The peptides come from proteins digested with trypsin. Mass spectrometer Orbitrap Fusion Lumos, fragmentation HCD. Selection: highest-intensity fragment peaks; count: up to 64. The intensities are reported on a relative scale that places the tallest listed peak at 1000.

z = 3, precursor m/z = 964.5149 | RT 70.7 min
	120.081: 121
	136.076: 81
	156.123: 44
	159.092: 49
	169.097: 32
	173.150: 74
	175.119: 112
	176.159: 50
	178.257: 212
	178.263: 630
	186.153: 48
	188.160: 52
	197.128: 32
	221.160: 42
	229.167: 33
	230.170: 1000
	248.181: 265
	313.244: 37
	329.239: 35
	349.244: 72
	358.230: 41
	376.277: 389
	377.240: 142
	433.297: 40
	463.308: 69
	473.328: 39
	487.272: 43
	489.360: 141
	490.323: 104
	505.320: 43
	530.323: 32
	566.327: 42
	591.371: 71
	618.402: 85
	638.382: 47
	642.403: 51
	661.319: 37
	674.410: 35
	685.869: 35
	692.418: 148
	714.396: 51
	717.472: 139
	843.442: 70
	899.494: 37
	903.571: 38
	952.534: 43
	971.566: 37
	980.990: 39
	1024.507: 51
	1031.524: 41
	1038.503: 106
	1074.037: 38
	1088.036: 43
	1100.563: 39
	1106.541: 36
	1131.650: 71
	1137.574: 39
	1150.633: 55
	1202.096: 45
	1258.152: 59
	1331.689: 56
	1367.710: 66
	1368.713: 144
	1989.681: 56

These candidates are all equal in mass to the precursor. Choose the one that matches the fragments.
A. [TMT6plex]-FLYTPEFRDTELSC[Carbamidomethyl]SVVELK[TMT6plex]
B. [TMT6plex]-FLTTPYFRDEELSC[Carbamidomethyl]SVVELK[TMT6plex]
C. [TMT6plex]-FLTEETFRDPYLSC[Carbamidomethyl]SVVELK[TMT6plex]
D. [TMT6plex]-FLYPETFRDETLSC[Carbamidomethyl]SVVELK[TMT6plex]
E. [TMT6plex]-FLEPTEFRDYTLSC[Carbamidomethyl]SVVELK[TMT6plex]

Select B ([TMT6plex]-FLTTPYFRDEELSC[Carbamidomethyl]SVVELK[TMT6plex]).

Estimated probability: 0.99
Peak labels: 230.170: whole tag; 376.277: y1; 692.418: b4; 377.240: b1; 489.360: y2; 717.472: y4; 120.081: F immonium; 1038.503: b15^2; 490.323: b2; 618.402: y3; 136.076: Y immonium; 349.244: a1; 591.371: b3; 1258.152: y19^2; 1150.633: y8; 1202.096: b18^2; 1088.036: b16^2; 952.534: b6; 1100.563: y16^2; 1137.574: b17^2; 903.571: y6; 674.410: b4-18; 685.869: b9^2